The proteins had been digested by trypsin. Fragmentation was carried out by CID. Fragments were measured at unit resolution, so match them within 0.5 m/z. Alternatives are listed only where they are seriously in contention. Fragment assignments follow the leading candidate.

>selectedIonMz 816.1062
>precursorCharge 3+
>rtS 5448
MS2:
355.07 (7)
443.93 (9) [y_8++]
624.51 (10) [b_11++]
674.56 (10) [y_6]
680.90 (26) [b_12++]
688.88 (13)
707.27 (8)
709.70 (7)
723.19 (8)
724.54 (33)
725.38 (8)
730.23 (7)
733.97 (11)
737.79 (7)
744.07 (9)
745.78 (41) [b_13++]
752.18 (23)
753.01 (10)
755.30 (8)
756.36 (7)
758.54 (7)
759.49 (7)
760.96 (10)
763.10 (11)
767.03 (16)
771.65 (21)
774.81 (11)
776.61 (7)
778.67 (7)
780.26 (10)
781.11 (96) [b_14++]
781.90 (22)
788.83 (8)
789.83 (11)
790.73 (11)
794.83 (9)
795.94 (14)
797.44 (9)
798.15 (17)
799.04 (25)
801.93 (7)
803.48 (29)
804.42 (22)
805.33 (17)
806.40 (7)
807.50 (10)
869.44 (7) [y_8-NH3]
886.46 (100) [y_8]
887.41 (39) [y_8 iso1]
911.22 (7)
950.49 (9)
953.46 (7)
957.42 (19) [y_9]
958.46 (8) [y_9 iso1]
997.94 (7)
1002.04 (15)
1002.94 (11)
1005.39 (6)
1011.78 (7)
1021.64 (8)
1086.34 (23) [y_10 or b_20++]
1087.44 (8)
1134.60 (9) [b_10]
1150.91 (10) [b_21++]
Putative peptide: AQETLHLLLDLLEAPDPSTLEK
Probability: 90%
Precursor error: -1.4 ppm
Intensity explained: 41%
Bonds covered: 7 of 21
Measured neutral mass: 2445.297 Da